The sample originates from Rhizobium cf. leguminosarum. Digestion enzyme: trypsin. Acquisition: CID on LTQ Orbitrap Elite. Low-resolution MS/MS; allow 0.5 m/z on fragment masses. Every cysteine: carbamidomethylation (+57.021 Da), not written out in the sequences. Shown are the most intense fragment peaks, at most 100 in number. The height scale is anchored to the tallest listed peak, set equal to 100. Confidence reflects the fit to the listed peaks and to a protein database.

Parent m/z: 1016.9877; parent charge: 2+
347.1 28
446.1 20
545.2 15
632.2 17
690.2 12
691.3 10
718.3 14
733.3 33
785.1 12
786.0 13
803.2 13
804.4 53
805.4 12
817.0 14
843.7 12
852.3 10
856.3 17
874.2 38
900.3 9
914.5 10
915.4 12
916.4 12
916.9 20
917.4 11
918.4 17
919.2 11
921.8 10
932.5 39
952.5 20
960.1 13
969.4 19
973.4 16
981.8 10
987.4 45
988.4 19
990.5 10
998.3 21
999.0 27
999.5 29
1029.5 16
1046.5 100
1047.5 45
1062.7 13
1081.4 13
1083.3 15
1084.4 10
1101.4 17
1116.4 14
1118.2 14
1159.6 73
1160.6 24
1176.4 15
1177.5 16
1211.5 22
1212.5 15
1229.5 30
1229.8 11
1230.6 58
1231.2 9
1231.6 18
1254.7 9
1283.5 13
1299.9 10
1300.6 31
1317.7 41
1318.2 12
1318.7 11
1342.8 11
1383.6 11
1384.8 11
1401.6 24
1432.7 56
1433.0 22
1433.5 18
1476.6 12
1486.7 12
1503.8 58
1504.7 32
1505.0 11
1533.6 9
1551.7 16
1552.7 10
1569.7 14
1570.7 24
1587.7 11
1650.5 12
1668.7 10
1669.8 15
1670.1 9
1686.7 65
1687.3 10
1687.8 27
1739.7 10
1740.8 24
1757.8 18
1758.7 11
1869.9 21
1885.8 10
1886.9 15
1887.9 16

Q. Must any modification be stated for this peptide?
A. No, there is none to report.

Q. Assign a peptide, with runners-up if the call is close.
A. EAEAEADSALNQATSVVAEK
Confidence: very high, 99%

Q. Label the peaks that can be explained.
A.
y3: 347.1
y4: 446.1
y5: 545.2
y6: 632.2
y7: 733.3
y8: 804.4
y9: 932.5
y10: 1046.5
y11: 1159.6
y12: 1230.6
y13: 1317.7
y14: 1432.7
y15: 1503.8
y16^2: 817.0
y18^2: 916.9
y19^2: 952.5
b8: 803.2
b9: 874.2
b10: 987.4
b11: 1101.4
b12: 1229.5
b13: 1300.6
b14: 1401.6
b16: 1587.7
b17: 1686.7
b18: 1757.8
y10-NH3: 1029.5
y15-NH3: 1486.7
y19-H2O: 1885.8
b9-H2O: 856.3
b10-H2O: 969.4
b12-H2O: 1211.5
b13-NH3: 1283.5
b14-H2O: 1383.6
b16-H2O: 1569.7
b16-NH3: 1570.7
b17-H2O: 1668.7
b17-NH3: 1669.8
b18-H2O: 1739.7
b18-NH3: 1740.8
b19-NH3: 1869.9
b19 or y19-NH3: 1886.9
y8+i: 805.4
b10+i: 988.4
y10+i: 1047.5
y11+i: 1160.6
y15+i: 1504.7
b18+i: 1758.7

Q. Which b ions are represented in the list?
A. b8, b9, b10, b11, b12, b13, b14, b16, b17 and b18.

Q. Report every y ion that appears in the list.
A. y3, y4, y5, y6, y7, y8, y9, y10, y11, y12, y13, y14, y15, y16, y18 and y19.

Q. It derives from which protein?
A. Chromosome partition protein Smc (smc, A0A154I8Z0, Rhizobium leguminosarum), residues 242 to 261 (not unique: other genes encoding it, 1).

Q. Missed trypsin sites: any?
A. Missed cleavages: none.